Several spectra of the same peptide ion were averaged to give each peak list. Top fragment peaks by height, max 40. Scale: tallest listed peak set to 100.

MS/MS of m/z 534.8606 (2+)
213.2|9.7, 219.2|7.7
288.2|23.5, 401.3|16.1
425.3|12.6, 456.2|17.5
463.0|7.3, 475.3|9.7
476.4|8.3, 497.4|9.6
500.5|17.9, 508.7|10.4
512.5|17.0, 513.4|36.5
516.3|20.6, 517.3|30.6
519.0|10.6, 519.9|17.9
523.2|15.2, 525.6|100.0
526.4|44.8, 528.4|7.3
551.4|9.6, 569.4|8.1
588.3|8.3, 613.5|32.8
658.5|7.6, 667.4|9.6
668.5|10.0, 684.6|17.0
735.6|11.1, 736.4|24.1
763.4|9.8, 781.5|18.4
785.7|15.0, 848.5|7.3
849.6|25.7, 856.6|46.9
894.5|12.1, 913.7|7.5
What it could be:
- VLATAIVLLR | very strong
Modified residues: none; Molecular formula: C50H93N13O12; Matched intensity: 51%; Backbone bonds with an ion: 8 of 9; Protein: RNA polymerase II holoenzyme cyclin-like subunit (srb11, O94503); Protein positions: 52-61; Organism: Schizosaccharomyces pombe
Matched peaks: [(288.2, "y_2"), (401.3, "y_3"), (500.5, "y_4"), (613.5, "y_5"), (684.6, "y_6"), (785.7, "y_7"), (856.6, "y_8"), (213.2, "b_2"), (456.2, "b_5"), (569.4, "b_6"), (668.5, "b_7"), (781.5, "b_8"), (894.5, "b_9"), (667.4, "y_6-NH3"), (551.4, "b_6-H2O"), (763.4, "b_8-H2O"), (525.6, "p-H2O 2+")]

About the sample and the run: Derived from Schizosaccharomyces pombe. The method of fragmentation was CID. Fragment masses are of low resolution, good to about 0.5 m/z.